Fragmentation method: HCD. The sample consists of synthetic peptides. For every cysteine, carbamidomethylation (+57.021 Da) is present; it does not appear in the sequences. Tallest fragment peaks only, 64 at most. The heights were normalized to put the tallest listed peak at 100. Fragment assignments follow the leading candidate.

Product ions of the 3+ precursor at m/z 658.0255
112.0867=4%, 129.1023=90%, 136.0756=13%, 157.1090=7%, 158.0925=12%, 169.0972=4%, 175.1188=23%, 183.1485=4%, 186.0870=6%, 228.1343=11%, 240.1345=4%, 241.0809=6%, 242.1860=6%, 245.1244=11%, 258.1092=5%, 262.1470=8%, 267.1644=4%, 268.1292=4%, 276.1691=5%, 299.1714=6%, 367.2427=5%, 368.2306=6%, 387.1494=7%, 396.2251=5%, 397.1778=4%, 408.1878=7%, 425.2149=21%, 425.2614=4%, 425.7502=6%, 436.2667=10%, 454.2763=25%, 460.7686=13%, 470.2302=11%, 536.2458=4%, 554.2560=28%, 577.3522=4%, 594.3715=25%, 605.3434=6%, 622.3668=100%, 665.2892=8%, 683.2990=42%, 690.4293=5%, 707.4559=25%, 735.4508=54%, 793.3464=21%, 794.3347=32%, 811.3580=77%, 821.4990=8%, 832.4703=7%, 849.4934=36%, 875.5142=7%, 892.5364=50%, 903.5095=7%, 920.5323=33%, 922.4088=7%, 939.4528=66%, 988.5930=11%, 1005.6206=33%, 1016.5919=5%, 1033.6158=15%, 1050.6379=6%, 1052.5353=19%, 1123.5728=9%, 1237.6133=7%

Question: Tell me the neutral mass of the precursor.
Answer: It is 1971.055 Da, since (m/z − 1.00728) × 3 gives that value.

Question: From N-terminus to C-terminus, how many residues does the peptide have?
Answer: 17 residues.

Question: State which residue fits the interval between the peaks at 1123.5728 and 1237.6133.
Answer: For a gap of 114.0405, the match is asparagine (N), with residue mass 114.0429.

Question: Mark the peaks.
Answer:
175.1188 y1 +R
425.2149 y3 +YS
554.2560 y4 +E
683.2990 y5 +E
811.3580 y6 +Q
939.4528 y7 +K
470.2302 y7++
1052.5353 y8 +L
1123.5728 y9 +A
1237.6133 y10 +N
367.2427 b3 +RPL
454.2763 b4 +S
276.1691 b5++ +P
622.3668 b6 +A
735.4508 b7 +L
368.2306 b7++
849.4934 b8 +N
920.5323 b9 +A
460.7686 b9++
1033.6158 b10 +L
157.1090 y1-H2O
158.0925 y1-NH3
245.1244 y2-NH3
408.1878 y3-NH3
536.2458 y4-H2O
665.2892 y5-H2O
793.3464 y6-H2O
794.3347 y6-NH3
397.1778 y6-H2O++
436.2667 b4-H2O
267.1644 b5-H2O++
605.3434 b6-NH3
832.4703 b8-NH3
903.5095 b9-NH3
1016.5919 b10-NH3
594.3715 a6
707.4559 a7
821.4990 a8
892.5364 a9
1005.6206 a10
169.0972 int PA
186.0870 int NA
228.1343 int LN
242.1860 int LK
258.1092 int QE
299.1714 int ALN
387.1494 int QEE
396.2251 int PALN
112.0867 R-NH3 immonium
136.0756 Y immonium

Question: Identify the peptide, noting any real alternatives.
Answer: RPLSPALNALKQEEYSR - very strong

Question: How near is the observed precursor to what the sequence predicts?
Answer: With a calculated m/z of 658.0252, the error comes to +0.5 ppm.

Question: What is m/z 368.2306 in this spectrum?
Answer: Ion: b7++. m/z: 368.2306. Corresponds to the first 7 residues (RPLSPAL), charge 2+.